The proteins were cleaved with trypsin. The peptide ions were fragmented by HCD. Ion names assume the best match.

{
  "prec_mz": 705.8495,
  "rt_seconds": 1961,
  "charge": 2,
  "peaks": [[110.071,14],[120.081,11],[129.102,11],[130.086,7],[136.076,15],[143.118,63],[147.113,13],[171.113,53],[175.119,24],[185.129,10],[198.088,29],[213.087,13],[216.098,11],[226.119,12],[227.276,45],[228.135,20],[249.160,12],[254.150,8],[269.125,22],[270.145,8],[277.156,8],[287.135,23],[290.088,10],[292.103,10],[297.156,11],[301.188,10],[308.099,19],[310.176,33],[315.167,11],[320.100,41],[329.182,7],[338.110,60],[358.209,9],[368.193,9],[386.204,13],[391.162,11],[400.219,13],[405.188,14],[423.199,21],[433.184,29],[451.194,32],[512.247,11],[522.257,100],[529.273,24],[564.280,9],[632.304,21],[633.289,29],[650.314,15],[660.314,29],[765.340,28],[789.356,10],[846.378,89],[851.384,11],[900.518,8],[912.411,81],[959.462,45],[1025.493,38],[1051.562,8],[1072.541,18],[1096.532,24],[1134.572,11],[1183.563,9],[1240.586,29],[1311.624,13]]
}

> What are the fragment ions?
522.257	y4
912.411	y7
143.118	a2
171.113	b2
1025.493	y8
310.176	y2
198.088	AGS-H2O internal
633.289	y5-NH3
1240.586	y11
765.340	y6
1096.532	y9
287.135	AGSA internal
632.304	y5-H2O
228.135	b3
650.314	y5
136.076	imm(Y)
213.087	PD internal
1311.624	y12
147.113	y1
386.204	b5
226.119	QP internal
391.162	FDQ internal
129.102	y1-H2O
216.098	AGS internal
120.081	imm(F)
315.167	b4
297.156	b4-H2O
185.129	AI internal
1183.563	y10
368.193	b5-H2O
358.209	a5
329.182	GSAI internal
130.086	y1-NH3

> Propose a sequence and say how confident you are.
  VAGSAIFDQPDYK, high, 99%

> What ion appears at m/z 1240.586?
That peak, m/z 1240.586, is y11: the last 11 residues (GSAIFDQPDYK), charge 1+.

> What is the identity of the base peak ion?
You are looking at y4 at m/z 522.257, which corresponds to the last 4 residues (PDYK), charge 1+.